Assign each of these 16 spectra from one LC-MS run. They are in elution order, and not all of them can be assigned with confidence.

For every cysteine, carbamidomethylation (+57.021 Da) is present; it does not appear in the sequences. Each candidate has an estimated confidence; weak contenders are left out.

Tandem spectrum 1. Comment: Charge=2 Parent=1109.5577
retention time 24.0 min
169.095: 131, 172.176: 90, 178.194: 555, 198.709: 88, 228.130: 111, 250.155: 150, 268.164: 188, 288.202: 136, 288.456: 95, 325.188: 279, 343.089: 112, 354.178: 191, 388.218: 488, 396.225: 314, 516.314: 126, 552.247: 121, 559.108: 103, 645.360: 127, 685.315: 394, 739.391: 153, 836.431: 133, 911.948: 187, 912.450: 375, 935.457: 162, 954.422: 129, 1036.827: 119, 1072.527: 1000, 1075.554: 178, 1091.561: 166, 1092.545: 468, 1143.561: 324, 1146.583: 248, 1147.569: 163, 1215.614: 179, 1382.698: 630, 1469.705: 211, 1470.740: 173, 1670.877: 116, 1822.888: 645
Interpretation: APVQPQQSPAAAPGGTDEKPSGK - good, 90%
Modifications: none | Molecular formula: C94H152N28O34 | Bonds covered: 10 of 22 | Protein match: 26S proteasome non-ATPase regulatory subunit 2 (PSMD2, Q13200) | Protein's organism: Homo sapiens
Fragment annotation:
169.10 b2
250.16 b3-18
268.16 b3
325.19 internal PVQ
354.18 internal QPQ
388.22 y4
396.23 b4
516.31 y5
645.36 y6
836.43 b8
911.95 y19^2
912.45 y19^2 13C
1072.53 y11
1075.55 b11
1143.56 y12
1146.58 b12
1382.70 y15
1469.71 y16
1822.89 y19

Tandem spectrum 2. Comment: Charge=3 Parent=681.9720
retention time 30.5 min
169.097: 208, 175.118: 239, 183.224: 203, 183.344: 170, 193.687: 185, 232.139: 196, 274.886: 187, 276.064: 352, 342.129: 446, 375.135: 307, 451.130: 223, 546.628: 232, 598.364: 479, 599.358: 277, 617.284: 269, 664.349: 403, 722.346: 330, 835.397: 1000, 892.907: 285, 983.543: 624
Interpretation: VCDPEDGQCPCKPGVIGR - good, 90%
Modifications: only the fixed ones | Molecular formula: C82H134N26O29S3 | Bonds covered: 7 of 17 | Protein match: Cadherin EGF LAG seven-pass G-type receptor 2 (CELSR2, Q9HCU4) | Protein's organism: Homo sapiens
Fragment annotation:
175.12 y1
232.14 y2
276.06 internal CD
342.13 internal DPE
375.14 b3
598.36 y6
722.35 y13^2
835.40 y15^2
892.91 y16^2
983.54 y9

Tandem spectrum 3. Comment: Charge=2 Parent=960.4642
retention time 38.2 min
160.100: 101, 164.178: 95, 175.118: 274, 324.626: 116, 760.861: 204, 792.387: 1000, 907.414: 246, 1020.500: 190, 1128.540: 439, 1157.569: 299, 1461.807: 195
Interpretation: ALQSPEHHIDPIYEDR - good, 90%
Modifications: none | Molecular formula: C84H126N24O28 | Bonds covered: 6 of 15 | Protein match: Catenin delta-2 (CTNND2, Q9UQB3) | Protein's organism: Homo sapiens
Fragment annotation:
175.12 y1
760.86 y12^2
792.39 y6
907.41 y7
1020.50 y8
1128.54 b10
1157.57 y9

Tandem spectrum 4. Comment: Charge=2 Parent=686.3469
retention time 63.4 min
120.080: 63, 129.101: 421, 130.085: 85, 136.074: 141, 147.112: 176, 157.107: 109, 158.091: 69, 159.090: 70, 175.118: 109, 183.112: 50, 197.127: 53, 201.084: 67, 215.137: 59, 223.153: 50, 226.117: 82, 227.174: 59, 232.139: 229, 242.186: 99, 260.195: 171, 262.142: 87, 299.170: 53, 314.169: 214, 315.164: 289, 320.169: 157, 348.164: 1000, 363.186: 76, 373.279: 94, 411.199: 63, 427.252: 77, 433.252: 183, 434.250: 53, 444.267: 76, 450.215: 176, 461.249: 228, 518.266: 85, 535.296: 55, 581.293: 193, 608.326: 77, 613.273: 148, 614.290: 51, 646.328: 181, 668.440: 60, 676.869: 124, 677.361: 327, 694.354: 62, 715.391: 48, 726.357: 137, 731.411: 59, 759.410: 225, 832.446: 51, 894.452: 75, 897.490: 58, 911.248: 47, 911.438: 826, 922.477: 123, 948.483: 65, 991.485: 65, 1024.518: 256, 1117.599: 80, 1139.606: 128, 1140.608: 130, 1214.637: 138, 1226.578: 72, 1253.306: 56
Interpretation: [Gln->pyro-Glu]-QVHIGQLYSTDK - firm, 99%
Modifications: cyclisation to pyroglutamate on the N-terminus | Molecular formula: C61H94N16O20 | Bonds covered: 10 of 11 | Protein match: LYR motif-containing protein 4 (LYRM4, Q9HD34) | Protein's organism: Homo sapiens
Fragment annotation:
129.10 y1-18
130.09 y1-17
136.07 imm Y
147.11 y1
183.11 a2
262.14 y2
299.17 internal IGQ
320.17 a3
348.16 b3
363.19 y3
433.25 a4
450.22 y4
461.25 b4
518.27 b5
581.29 y10^2
613.27 y5
646.33 b6
726.36 y6
731.41 a7
759.41 b7
911.44 y8
922.48 b8
991.49 b9-18
1024.52 y9

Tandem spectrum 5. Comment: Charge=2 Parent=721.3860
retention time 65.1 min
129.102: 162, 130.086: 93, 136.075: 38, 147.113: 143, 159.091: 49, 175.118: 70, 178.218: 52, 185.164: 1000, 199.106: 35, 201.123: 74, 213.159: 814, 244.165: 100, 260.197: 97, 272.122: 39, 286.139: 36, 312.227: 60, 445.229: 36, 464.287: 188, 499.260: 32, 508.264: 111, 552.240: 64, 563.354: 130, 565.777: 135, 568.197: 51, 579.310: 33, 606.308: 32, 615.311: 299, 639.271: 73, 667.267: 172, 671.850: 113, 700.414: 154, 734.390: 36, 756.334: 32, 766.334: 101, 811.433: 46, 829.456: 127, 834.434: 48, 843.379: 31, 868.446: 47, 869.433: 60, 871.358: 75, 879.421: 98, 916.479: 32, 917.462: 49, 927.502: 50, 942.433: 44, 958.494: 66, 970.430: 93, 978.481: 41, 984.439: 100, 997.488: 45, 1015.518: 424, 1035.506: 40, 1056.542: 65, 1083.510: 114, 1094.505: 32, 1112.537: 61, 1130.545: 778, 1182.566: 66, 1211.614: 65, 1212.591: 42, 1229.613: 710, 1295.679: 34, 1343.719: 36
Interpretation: VLVDGEEHVGFLK - firm, 99%
Modifications: none | Molecular formula: C66H104N16O20 | Bonds covered: 12 of 12 | Protein match: Endoplasmic reticulum membrane protein complex subunit 7 (EMC7, Q9NPA0) | Protein's organism: Homo sapiens
Fragment annotation:
129.10 y1-18
130.09 y1-17
147.11 y1
185.16 a2
213.16 b2
260.20 y2
272.12 internal VDG
312.23 b3
464.29 y4
499.26 y9-18^2
508.26 y9^2
563.35 y5
565.78 y10^2
606.31 y11-18^2
615.31 y11^2
671.85 y12^2
700.41 y6
829.46 y7
879.42 b8
958.49 y8
978.48 b9
1015.52 y9
1035.51 b10
1112.54 y10-18
1130.55 y10
1182.57 b11
1211.61 y11-18
1212.59 y11-17
1229.61 y11

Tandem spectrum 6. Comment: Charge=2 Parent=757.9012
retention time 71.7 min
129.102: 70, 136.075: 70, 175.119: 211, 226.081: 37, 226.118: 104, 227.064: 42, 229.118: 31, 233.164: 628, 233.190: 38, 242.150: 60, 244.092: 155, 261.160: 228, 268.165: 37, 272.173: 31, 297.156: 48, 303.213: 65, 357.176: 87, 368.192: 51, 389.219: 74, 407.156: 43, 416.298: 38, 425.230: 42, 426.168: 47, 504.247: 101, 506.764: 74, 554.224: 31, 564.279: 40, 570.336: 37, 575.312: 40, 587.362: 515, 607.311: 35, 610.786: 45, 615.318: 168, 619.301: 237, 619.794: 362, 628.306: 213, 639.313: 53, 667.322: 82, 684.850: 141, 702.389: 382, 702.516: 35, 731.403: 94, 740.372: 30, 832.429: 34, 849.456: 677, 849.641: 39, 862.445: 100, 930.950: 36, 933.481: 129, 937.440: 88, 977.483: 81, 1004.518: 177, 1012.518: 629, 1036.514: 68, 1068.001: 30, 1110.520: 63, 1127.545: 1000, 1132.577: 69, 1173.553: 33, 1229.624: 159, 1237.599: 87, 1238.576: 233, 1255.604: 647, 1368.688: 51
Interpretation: ATLPQAAMGVATVER - good, 90%
Modifications: none | Molecular formula: C64H111N19O21S | Bonds covered: 8 of 14 | Protein match: Kelch domain-containing protein 8B (KLHDC8B, Q8IXV7) | Protein's organism: Homo sapiens
Fragment annotation:
175.12 y1
268.17 b3-18
575.31 y5
615.32 y12^2
731.40 y7
862.45 y8
933.48 y9
1004.52 y10
1132.58 y11
1229.62 y12
Probable co-eluting peptide: FLQDYFDGNLKR, charge 2, m/z 758.38; its peaks: b2 261.16, y2 303.21, b3 389.22, y3 416.30, b4 504.25, y5 587.36, y6 702.39, y7 849.46, y8 1012.52, y9 1127.55, y10 1255.60, y11 1368.69

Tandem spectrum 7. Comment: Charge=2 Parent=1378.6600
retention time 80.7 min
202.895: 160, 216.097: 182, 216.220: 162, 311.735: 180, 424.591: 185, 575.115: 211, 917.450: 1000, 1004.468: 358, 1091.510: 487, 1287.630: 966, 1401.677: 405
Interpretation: SQLPTLEQDGGTQNPVSSPGMSQELR - tentative, 60%
Fragment annotation:
216.10 b2
917.45 y8
1004.47 y9
1091.51 y10
1287.63 y12
1401.68 y13

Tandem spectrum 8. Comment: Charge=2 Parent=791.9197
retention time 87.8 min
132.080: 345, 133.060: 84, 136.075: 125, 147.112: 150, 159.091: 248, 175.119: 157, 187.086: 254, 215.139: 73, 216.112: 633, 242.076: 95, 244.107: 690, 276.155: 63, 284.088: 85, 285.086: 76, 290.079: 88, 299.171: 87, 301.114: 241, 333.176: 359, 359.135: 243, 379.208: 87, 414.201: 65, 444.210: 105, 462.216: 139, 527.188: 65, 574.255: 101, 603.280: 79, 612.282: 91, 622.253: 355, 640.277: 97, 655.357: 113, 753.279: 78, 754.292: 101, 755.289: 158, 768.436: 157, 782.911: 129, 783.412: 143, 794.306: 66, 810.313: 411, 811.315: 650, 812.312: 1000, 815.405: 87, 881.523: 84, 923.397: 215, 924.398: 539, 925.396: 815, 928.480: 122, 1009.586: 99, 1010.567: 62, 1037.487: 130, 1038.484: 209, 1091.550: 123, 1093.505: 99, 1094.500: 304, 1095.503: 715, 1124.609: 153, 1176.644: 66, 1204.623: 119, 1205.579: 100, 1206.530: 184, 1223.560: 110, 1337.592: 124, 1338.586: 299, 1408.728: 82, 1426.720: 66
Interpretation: SSQRDQILYLFGR - good, 90%
Modifications: none | Molecular formula: C70H111N21O21 | Bonds covered: 8 of 12 | Protein match: Testis-expressed protein 2 (TEX2, Q8IWB9) | Protein's organism: Homo sapiens
Fragment annotation:
136.08 imm Y
175.12 y1
379.21 y3
574.26 b5
655.36 y5
768.44 y6
782.91 precursor-18^2
783.41 precursor-17^2
815.41 b7
881.52 y7
928.48 b8
1009.59 y8
1091.55 b9
1124.61 y9
1176.64 a10
1204.62 b10
1408.73 b12
Probable co-eluting peptide: GWDQGLLGMCEGEK, charge 2, m/z 790.34; its peaks: y1 147.11, b2 244.11, y2 276.16, y3 333.18, b3 359.14, y4 462.22, y5 622.25, y7 810.31, y8 923.40, y10 1093.51

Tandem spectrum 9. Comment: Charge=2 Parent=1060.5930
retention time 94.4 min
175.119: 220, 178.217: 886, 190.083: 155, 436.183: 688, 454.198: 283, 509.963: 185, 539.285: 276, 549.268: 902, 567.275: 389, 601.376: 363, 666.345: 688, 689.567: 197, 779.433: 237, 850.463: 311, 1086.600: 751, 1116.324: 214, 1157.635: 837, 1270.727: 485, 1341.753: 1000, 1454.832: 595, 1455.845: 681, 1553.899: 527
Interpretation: [Gln->pyro-Glu]-QASPSIVIALAGNKADLANKR - good, 90%
Modifications: cyclisation to pyroglutamate on the N-terminus | Molecular formula: C92H158N28O29 | Bonds covered: 9 of 20 | Protein match: Ras-related protein Rab-5B (RAB5B, P61020) | Protein's organism: Homo sapiens
Fragment annotation:
175.12 y1
436.18 b5-18
454.20 b5
539.29 a6
549.27 b6-18
567.28 b6
601.38 y5
666.35 b7
779.43 b8
850.46 b9
1086.60 y10
1157.64 y11
1270.73 y12
1341.75 y13
1454.83 y14
1455.85 y14 13C
1553.90 y15

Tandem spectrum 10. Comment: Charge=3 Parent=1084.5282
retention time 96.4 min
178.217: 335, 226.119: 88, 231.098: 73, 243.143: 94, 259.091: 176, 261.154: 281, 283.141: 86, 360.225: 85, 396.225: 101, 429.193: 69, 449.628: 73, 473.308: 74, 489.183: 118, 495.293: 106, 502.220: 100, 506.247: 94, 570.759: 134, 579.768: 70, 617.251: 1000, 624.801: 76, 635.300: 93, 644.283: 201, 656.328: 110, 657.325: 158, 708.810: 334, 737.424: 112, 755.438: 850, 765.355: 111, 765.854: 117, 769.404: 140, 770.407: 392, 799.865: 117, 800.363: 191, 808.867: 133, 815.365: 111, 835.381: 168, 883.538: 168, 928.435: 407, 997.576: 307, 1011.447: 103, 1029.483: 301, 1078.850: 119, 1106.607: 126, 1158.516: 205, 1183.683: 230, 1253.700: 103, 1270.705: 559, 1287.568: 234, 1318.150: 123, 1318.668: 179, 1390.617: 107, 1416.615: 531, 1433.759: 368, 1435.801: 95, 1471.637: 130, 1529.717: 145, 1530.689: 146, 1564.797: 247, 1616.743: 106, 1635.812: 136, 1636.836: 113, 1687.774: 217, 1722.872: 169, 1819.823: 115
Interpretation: SREEDPTLTEEEISAMYSSVNKPGQLVNK - firm, 99%
Modifications: none | Molecular formula: C137H223N37O52S | Bonds covered: 20 of 28 | Protein match: Phosphoprotein associated with glycosphingolipid-enriched microdomains 1 (PAG1, Q9NWQ8) | Protein's organism: Homo sapiens
Fragment annotation:
231.10 internal TE
243.14 y2-18
259.09 internal EE
261.15 y2
283.14 internal PGQ
360.23 y3
396.23 internal PGQL
473.31 y4
489.18 internal TEEE
495.29 internal PGQLV
502.22 b4
506.25 b9-18^2
570.76 b10-18^2
579.77 b10^2
617.25 b5
644.28 b11^2
708.81 b12^2
755.44 y7
765.36 b13^2
765.85 b13^2 13C
799.87 b14-18^2
800.36 b14-17^2
808.87 b14^2
815.37 b7
835.38 b15-18^2
883.54 y8
928.44 b8
997.58 y9
1029.48 b9
1078.85 precursor-17^3
1158.52 b10
1183.68 y11
1253.70 y12-17
1270.71 y12
1287.57 b11
1318.15 y24^2
1416.62 b12
1433.76 y13
1529.72 b13
1564.80 y14
1616.74 b14
1687.77 b15
1722.87 y16

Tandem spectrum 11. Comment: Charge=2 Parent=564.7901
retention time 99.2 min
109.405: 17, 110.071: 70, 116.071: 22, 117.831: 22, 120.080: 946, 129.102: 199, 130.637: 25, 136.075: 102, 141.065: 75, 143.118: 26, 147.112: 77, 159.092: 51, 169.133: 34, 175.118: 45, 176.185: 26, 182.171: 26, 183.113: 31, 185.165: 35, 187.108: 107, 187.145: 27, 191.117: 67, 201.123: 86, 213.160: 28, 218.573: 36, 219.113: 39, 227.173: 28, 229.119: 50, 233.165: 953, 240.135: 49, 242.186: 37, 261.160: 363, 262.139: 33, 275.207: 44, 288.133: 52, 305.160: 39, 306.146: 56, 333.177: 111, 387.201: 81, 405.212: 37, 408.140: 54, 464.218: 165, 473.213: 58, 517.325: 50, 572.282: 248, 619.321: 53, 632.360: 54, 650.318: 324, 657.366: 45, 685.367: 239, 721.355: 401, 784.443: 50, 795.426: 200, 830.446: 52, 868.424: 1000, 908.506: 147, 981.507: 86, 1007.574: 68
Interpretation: FLFASVMADK - firm, 99%
Modifications: none | Molecular formula: C53H81N11O14S | Bonds covered: 8 of 9 | Protein match: Sortilin (SORT1, Q99523) | Protein's organism: Homo sapiens
Fragment annotation:
120.08 imm F
129.10 y1-18
147.11 y1
187.11 internal SV
191.12 internal FA-28
219.11 internal FA
233.17 a2
261.16 b2
262.14 y2
288.13 internal FAS-18
306.15 internal FAS
333.18 y3
405.21 internal FASV
464.22 y4
650.32 y6
721.36 y7
868.42 y8
981.51 y9

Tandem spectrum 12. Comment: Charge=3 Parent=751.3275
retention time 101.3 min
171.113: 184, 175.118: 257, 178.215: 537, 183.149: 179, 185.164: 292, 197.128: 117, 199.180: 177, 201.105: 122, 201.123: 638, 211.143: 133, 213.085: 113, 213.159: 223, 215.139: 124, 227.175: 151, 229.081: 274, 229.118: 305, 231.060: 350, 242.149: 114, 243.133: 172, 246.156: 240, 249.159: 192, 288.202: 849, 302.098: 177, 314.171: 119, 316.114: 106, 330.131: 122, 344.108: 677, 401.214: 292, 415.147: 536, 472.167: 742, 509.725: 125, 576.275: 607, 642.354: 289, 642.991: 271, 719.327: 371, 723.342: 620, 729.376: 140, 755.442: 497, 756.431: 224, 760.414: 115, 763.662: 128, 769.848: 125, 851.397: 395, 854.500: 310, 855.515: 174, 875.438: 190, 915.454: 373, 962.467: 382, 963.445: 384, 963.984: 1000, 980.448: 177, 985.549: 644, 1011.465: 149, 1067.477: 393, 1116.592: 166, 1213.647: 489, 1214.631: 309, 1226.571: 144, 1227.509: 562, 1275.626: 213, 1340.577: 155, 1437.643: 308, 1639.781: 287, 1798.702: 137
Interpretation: [Acetyl]-ADDAGLETPLCSEQFGSGEAR - firm, 99%
Modifications: acetylation on the N-terminus | Molecular formula: C92H142N26O38S | Bonds covered: 15 of 20 | Protein match: RUS family member 1 (RUSF1, Q96GQ5) | Protein's organism: Homo sapiens
Fragment annotation:
175.12 y1
229.08 b2
242.15 internal AGL
246.16 y2
302.10 internal DDA
316.11 a3
344.11 b3
415.15 b4
472.17 b5
576.28 y6
719.33 y13^2
723.34 y7
769.85 y14^2
851.40 y8
980.45 y9
1067.48 y10
1227.51 y11
1340.58 y12
1437.64 y13
Probable co-eluting peptide: SSNPMMVLQLPER, charge 2, m/z 751.38; its peaks: y3 401.21, y5 642.35, y6 755.44, y8 985.55, y9 1116.59, y10 1213.65

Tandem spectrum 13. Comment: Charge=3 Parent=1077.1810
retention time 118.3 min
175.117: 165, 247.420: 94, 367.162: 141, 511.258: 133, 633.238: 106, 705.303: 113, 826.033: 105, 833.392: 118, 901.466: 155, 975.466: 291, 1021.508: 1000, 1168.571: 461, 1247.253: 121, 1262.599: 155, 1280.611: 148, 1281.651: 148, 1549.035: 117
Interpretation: EQFYHKVNFSPPGDTNSLFPGTWYLER - good, 90%
Modifications: none | Molecular formula: C151H209N37O43 | Bonds covered: 7 of 26 | Protein match: Hydroxymethylglutaryl-CoA synthase, mitochondrial (HMGCS2, P54868) | Protein's organism: Homo sapiens
Fragment annotation:
175.12 y1
367.16 internal PPGD
511.26 y8^2
705.30 b5
833.39 b6
975.47 y17^2
1021.51 y8
1168.57 y9
1262.60 b10-18
1280.61 b10
1281.65 y10

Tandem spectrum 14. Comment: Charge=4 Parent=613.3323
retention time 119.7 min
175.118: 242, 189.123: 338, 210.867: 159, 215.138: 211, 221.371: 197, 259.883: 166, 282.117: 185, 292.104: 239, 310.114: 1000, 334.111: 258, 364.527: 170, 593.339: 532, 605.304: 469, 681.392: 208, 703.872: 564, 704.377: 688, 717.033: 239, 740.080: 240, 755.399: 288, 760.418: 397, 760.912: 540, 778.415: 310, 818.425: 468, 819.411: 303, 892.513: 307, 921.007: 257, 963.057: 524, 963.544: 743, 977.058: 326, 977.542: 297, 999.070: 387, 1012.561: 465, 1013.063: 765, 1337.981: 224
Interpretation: DGHPVVVNILIGRTDFRDGSIAV - good, 90%
Modifications: none | Molecular formula: C108H176N32O33 | Bonds covered: 9 of 22 | Protein match: 2-hydroxyacyl-CoA lyase 2 (ILVBL, A1L0T0) | Protein's organism: Homo sapiens
Fragment annotation:
189.12 y2
282.12 a3
292.10 b3-18
310.11 b3
605.30 b6
703.87 y13^2
704.38 b7
717.03 b20^3
760.42 y14^2
778.42 b22^3
818.43 b8

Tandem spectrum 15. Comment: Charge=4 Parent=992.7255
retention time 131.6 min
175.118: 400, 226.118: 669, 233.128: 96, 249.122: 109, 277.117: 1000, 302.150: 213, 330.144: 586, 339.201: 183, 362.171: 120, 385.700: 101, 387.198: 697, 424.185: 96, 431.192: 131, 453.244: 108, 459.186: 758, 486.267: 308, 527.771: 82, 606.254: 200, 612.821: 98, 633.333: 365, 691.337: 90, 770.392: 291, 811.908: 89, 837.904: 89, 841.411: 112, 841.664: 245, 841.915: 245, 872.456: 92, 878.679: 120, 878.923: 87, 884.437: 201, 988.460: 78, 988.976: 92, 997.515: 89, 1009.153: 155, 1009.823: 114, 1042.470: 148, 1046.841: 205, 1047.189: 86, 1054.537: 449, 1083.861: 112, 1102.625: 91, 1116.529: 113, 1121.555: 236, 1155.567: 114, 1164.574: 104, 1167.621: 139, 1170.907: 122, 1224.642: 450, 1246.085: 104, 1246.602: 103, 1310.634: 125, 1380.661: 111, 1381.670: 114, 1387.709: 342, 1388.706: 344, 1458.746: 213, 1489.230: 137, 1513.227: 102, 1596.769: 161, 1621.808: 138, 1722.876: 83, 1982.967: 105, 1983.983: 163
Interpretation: [Gln->pyro-Glu]-QAFEFPQINYQKYCGKPYTYAYGLGLNHFVPDR - firm, 99%
Modifications: cyclisation to pyroglutamate on the N-terminus | Molecular formula: C187H259N45O50S | Bonds covered: 20 of 32 | Protein match: Retinoid isomerohydrolase (RPE65, Q16518) | Protein's organism: Homo sapiens
Fragment annotation:
175.12 y1
226.12 internal PQ
249.12 internal FE-28
277.12 internal FE
302.15 a3
330.14 b3
339.20 internal PQI
362.17 internal PYT
385.70 y6^2
387.20 y3
424.19 internal FEF
431.19 a4
453.24 internal PQIN
459.19 b4
486.27 y4
527.77 y9^2
606.25 b5
612.82 y11^2
633.33 y5
770.39 y6
884.44 y7
988.46 precursor-17^4
997.52 y8
1054.54 y9
1121.56 y28^3
1155.57 y20-18^2
1164.57 y20^2
1167.62 y10
1224.64 y11
1246.09 y21^2
1387.71 y12
1388.71 y12 13C
1458.75 y13
1621.81 y14
1722.88 y15
1982.97 y17
1983.98 y17 13C

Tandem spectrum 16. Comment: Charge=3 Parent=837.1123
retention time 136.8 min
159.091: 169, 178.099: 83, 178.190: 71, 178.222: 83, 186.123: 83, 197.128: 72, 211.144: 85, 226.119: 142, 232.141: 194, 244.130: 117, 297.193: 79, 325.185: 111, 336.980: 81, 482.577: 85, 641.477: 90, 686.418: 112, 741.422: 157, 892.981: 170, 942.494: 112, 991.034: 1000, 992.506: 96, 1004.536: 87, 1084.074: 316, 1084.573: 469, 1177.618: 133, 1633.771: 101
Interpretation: GVSVWPVGLVGGLRFEGPQVQDGR - good, 90%
Modifications: none | Molecular formula: C113H177N33O32 | Bonds covered: 5 of 23 | Protein match: Galactosylgalactosylxylosylprotein 3-beta-glucuronosyltransferase 3 (B3GAT3, O94766) | Protein's organism: Homo sapiens
Fragment annotation:
159.09 imm W
197.13 internal PV
226.12 b3-18
232.14 y2
244.13 b3
325.19 b4-18
892.98 y17^2
991.03 y19^2
1084.07 y20^2
1084.57 y20^2 13C

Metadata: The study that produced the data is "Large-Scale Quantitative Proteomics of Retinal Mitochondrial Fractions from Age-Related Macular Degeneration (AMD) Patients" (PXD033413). Taxon: Homo sapiens. Enzyme: trypsin. Spectra were acquired on Orbitrap Fusion Lumos.